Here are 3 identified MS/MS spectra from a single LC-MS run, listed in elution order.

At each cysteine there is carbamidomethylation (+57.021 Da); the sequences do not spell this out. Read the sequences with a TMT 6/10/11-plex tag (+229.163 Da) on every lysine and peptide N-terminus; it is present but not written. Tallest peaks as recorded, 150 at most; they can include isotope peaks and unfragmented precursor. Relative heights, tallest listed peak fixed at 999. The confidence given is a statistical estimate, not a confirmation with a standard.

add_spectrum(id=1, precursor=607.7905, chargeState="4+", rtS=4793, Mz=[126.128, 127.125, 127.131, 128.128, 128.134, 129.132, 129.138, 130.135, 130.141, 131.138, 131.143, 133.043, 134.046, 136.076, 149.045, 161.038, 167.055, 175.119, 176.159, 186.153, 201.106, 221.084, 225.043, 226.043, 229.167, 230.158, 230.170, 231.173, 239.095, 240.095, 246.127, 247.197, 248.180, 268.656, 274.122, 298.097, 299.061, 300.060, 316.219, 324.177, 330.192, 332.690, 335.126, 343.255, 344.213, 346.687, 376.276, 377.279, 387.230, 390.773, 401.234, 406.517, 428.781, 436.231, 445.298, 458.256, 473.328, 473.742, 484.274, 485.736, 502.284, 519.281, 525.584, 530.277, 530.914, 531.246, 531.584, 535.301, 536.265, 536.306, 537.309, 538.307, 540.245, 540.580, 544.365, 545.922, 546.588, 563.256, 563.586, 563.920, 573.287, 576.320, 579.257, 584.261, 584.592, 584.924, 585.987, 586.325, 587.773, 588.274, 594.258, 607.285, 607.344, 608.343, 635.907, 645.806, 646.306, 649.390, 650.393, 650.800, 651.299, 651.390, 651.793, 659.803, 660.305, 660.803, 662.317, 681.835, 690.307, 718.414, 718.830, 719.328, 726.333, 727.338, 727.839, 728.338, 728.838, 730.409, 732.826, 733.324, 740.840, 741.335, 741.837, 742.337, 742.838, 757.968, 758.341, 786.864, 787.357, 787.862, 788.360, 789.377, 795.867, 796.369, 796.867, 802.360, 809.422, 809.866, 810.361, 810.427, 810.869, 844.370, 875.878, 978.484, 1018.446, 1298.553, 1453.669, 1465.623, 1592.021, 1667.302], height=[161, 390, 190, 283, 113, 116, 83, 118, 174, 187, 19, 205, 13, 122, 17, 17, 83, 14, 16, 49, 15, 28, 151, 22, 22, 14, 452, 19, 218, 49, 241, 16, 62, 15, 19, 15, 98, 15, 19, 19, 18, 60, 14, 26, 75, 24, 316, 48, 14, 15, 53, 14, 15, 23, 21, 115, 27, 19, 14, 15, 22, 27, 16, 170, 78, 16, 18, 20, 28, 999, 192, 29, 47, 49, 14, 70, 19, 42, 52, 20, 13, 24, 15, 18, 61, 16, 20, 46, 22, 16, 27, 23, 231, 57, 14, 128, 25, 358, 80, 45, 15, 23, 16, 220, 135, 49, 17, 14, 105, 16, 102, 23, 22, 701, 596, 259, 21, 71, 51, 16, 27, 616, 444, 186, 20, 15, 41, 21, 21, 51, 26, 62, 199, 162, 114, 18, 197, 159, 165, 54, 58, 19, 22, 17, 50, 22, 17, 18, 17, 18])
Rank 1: NGECVNDRGSYHCICK via the M+1 peak - almost certain
Calculated monoisotopic mass: 2426.1295 Da
Cleavages seen: 13 of 15
Ions assigned:
y1 376.276
y2 536.306
y2 2+ 268.656
y3 649.390
y4 809.422
y5 2+ 473.742
b1 344.213
b2 401.234
b3 530.277
b4 690.307
b5 789.377
b7 1018.446
b8 2+ 587.773
b10 2+ 659.803
b11 2+ 741.335
b12 2+ 809.866
b12 3+ 540.245
y2-NH3 519.281
b10-H2O 2+ 650.800
b11-NH3 2+ 732.826
a1 316.219
a3 502.284
a4 662.317
internal CI-CO 246.127
internal CI 274.122
internal HC 298.097
C(cam) immonium 133.043
Y immonium 136.076
cleaved tag 230.170
tag reporter 126.128
tag reporter 127.125
tag reporter 127.131
tag reporter 128.128
tag reporter 128.134
tag reporter 129.132
tag reporter 129.138
tag reporter 130.135
tag reporter 130.141
tag reporter 131.138
tag reporter 131.143
C(cam) immonium iso1 134.046
cleaved tag iso1 231.173
y1 iso1 377.279
y2 iso1 537.309
b12 3+ iso1 540.580
b8 2+ iso1 588.274
y3 iso1 650.393
b10-H2O 2+ iso1 651.299
y3 iso2 651.390
b10 2+ iso1 660.305
b10 2+ iso2 660.803
b11-NH3 2+ iso1 733.324
b11 2+ iso1 741.837
b11 2+ iso2 742.337
b11 2+ iso3 742.838
b12 2+ iso1 810.361
y4 iso1 810.427
b12 2+ iso2 810.869

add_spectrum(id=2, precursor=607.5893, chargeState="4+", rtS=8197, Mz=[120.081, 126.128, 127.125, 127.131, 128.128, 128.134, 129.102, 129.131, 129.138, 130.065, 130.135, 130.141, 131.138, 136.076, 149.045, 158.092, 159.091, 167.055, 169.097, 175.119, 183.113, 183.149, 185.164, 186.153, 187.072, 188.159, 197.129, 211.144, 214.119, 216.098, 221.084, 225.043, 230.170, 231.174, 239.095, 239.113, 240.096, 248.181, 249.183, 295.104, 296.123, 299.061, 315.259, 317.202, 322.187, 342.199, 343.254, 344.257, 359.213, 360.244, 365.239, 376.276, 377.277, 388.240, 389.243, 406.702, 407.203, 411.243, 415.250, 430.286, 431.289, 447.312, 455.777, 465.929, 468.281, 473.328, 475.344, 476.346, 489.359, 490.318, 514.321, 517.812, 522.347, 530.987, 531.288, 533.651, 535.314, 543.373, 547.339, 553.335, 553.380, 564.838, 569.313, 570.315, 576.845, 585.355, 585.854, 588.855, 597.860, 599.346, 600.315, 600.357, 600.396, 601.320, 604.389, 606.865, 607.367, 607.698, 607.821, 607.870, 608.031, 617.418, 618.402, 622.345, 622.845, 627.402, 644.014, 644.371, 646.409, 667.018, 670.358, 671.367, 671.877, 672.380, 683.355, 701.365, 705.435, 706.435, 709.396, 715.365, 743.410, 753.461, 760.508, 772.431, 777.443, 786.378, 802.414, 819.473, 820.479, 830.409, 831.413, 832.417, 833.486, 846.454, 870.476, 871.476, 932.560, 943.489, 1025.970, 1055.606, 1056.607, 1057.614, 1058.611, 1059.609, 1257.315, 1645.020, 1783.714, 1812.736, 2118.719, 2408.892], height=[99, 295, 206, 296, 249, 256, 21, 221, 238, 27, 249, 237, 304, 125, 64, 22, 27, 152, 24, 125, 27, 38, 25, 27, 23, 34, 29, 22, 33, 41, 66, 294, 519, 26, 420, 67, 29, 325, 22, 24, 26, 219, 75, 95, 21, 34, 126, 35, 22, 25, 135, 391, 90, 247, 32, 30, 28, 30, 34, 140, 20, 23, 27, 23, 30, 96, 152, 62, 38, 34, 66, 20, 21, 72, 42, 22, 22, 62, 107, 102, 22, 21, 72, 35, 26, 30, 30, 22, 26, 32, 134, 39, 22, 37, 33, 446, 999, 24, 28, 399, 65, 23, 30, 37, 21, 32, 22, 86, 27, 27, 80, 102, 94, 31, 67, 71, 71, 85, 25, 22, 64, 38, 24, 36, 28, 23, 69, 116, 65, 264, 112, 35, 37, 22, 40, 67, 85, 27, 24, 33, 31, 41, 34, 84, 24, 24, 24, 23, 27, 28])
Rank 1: SAPDTELVNVTHLNTEVK via the M+2 peak - highly likely
Calculated monoisotopic mass: 2424.3266 Da
Cleavages seen: 13 of 17
Ions assigned:
y1 376.276
y2 475.344
y3 604.389
y4 705.435
y5 819.473
y6 932.560
y7 2+ 535.314
b1 317.202
b2 388.240
b4 600.315
b5 701.365
b6 830.409
b7 943.489
b5-H2O 683.355
a2 360.244
a6 802.414
internal ELV 342.199
cleaved tag 230.170
tag reporter 126.128
tag reporter 127.125
tag reporter 127.131
tag reporter 128.128
tag reporter 128.134
tag reporter 129.131
tag reporter 129.138
tag reporter 130.135
tag reporter 130.141
tag reporter 131.138
cleaved tag iso1 231.174
y1 iso1 377.277
b2 iso1 389.243
y2 iso1 476.346
b4 iso1 601.320
y4 iso1 706.435
y5 iso1 820.479
b6 iso1 831.413
b6 iso2 832.417

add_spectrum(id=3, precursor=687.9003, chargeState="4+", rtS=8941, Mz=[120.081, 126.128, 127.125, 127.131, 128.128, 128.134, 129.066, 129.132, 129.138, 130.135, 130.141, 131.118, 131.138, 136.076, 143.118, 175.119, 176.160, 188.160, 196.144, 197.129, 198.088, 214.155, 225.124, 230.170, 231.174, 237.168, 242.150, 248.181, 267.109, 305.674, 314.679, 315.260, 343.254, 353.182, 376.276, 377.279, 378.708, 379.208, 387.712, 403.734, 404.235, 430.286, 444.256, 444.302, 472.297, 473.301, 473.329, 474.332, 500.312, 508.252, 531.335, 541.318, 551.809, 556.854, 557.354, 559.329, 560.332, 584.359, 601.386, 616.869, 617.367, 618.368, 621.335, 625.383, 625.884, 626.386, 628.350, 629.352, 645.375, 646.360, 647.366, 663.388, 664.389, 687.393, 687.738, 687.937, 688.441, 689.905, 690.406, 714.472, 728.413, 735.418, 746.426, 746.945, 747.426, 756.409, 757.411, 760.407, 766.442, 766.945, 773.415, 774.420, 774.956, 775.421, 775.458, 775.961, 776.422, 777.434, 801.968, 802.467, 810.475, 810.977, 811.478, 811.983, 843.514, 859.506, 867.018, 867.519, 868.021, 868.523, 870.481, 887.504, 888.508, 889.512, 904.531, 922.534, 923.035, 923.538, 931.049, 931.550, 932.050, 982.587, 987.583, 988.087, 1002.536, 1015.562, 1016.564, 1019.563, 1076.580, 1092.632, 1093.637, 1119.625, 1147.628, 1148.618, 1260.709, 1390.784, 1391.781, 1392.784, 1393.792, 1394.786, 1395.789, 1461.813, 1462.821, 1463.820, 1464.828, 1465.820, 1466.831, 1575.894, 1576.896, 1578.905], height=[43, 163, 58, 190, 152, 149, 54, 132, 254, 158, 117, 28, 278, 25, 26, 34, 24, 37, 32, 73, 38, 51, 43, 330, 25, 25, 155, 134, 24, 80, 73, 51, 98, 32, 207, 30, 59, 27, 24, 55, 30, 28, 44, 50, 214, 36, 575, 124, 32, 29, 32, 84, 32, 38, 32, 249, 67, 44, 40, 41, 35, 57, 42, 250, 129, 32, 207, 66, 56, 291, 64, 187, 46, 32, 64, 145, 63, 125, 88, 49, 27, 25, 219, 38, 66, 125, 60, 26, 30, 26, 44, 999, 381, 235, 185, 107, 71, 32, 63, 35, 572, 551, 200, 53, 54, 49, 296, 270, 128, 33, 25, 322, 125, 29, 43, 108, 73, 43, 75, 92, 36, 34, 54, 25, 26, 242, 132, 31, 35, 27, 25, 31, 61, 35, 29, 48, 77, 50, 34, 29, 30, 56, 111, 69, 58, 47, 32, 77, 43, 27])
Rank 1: LESSQLQIAGLEHLRELQPK via the M+1 peak - almost certain
Calculated monoisotopic mass: 2746.5747 Da
Cleavages seen: 18 of 19
Ions assigned:
y1 376.276
y2 473.329
y2 2+ 237.168
y3 601.386
y4 714.472
y5 843.514
y6 2+ 500.312
y7 2+ 556.854
y8 2+ 625.383
y9 2+ 689.905
y11 2+ 774.956
y12 2+ 810.475
y13 2+ 867.018
y14 2+ 931.049
y15 2+ 987.583
b1 343.254
b2 472.297
b3 559.329
b4 646.360
b5 774.420
b6 887.504
b7 1015.562
y3-NH3 584.359
y6-NH3 982.587
y8-NH3 2+ 616.869
y11-NH3 2+ 766.442
y12-NH3 2+ 801.968
y14-NH3 2+ 922.534
b3-H2O 541.318
b4-H2O 628.350
b5-H2O 756.409
b6-NH3 870.481
a1 315.260
a2 444.302
a3 531.335
a4 618.368
a5 746.426
a6 859.506
internal AG 129.066
internal QL-CO 214.155
internal QL 242.150
internal EH 267.109
cleaved tag 230.170
tag reporter 126.128
tag reporter 127.125
tag reporter 127.131
tag reporter 128.128
tag reporter 128.134
tag reporter 129.132
tag reporter 129.138
tag reporter 130.135
tag reporter 130.141
tag reporter 131.138
cleaved tag iso1 231.174
y1 iso1 377.279
b2 iso1 473.301
y2 iso1 474.332
y7 2+ iso1 557.354
b3 iso1 560.332
y8-NH3 2+ iso1 617.367
y8 2+ iso1 625.884
y8 2+ iso2 626.386
b4-H2O iso1 629.352
b4 iso1 647.366
y9 2+ iso1 690.406
a5 iso1 747.426
b5-H2O iso1 757.411
y11-NH3 2+ iso1 766.945
b5 iso1 775.421
y11 2+ iso1 775.458
y11 2+ iso2 775.961
b5 iso2 776.422
y12-NH3 2+ iso1 802.467
y12 2+ iso1 810.977
y12 2+ iso2 811.478
y12 2+ iso3 811.983
y13 2+ iso1 867.519
y13 2+ iso2 868.021
y13 2+ iso3 868.523
b6 iso1 888.508
b6 iso2 889.512
y14-NH3 2+ iso1 923.035
y14-NH3 2+ iso2 923.538
y14 2+ iso1 931.550
y14 2+ iso2 932.050
y15 2+ iso1 988.087
b7 iso1 1016.564

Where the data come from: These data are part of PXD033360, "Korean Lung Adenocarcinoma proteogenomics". The biological source of the sample is Homo sapiens. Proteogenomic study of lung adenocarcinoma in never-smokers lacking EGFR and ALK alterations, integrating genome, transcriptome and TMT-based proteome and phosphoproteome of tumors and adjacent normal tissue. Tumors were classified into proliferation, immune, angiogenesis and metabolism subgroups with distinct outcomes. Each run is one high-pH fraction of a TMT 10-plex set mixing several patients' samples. Experimental condition: material: lung tissue; clinical group: never-smoker lung adenocarcinoma without EGFR or ALK alteration; extract: tryptic peptides, high-pH reversed-phase fraction, global proteome; fraction: 6. Proteins were proteolysed with trypsin. These are HCD spectra acquired on Q Exactive.